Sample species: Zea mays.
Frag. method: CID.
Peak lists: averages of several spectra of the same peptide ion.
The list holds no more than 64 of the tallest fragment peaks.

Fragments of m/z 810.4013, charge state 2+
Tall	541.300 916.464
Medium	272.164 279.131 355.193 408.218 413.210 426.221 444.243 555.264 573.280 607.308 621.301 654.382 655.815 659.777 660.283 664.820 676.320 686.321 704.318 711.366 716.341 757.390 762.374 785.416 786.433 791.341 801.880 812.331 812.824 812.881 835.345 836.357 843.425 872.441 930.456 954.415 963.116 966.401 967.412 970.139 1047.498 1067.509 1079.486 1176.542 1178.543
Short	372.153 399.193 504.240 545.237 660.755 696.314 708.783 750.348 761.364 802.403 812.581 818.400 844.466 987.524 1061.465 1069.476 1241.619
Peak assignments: b3 (272.164), b4-H2O (355.193), b5-H2O (426.221), b5 (444.243), y5 (541.300), b6-H2O (555.264), b6 (573.280), y6 (654.382), a7 (676.320), b7-H2O (686.321), b7 (704.318), y13-H2O^2 (716.341), y7 (785.416), p-NH3^2 (801.880), b8 (835.345), y8 (916.464), b9 (966.401), b9 13C (967.412), y9 (1047.498), b10-H2O (1061.465), b10 (1079.486), b11 (1176.542)
Candidates: {"GLTTAEMMMLPTAPR": 0.99}
PTMs: none | Formula: C68H118N18O21S3 | Calculated monoisotopic mass: 1618.7881 Da | Order not shown by the fragments: G1-T3, T4-A5, T12-R15